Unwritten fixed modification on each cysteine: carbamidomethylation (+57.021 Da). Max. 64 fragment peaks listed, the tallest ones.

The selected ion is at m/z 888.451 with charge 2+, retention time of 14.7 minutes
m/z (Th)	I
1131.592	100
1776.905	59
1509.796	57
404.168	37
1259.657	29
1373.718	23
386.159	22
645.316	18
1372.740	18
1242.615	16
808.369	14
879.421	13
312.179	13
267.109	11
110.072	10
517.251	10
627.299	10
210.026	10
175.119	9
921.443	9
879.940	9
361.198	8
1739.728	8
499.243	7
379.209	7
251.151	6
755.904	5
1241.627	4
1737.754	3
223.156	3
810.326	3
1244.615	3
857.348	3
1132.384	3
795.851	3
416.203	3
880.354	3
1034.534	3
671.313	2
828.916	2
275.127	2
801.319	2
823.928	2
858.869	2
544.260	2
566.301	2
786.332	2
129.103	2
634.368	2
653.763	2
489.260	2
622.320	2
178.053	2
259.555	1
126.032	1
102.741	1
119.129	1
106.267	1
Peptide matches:
1) EHHIQPIIHETEHR | confident, 99%
Chemical formula: C77H118N26O23 | Intensity explained: 71% | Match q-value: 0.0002 | Protein match: Uncharacterized protein (ACA1_296050, L8HLH1) | Location: 78-91
Identified fragments: 110.072 = immonium H, 175.119 = y1, 223.156 = int HI-CO, 251.151 = int HI, 267.109 = b2, 275.127 = int HH, 312.179 = y2, 379.209 = int HIQ, 386.159 = b3-H2O, 404.168 = b3, 489.260 = a4, 499.243 = b4-H2O, 517.251 = b4, 566.301 = y9^2, 627.299 = b5-H2O, 645.316 = b5, 671.313 = y5, 808.369 = y6, 823.928 = y13^2, 879.940 = parent-NH3^2, 921.443 = y7, 1034.534 = y8, 1131.592 = y9, 1241.627 = y10-H2O, 1242.615 = y10-NH3, 1259.657 = y10, 1372.740 = y11, 1509.796 = y12

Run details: Origin (species): Acanthamoeba castellanii str. Neff. Experimental condition: strain: Neff; material: purified mature cyst walls. The protein sample was treated with trypsin for digestion.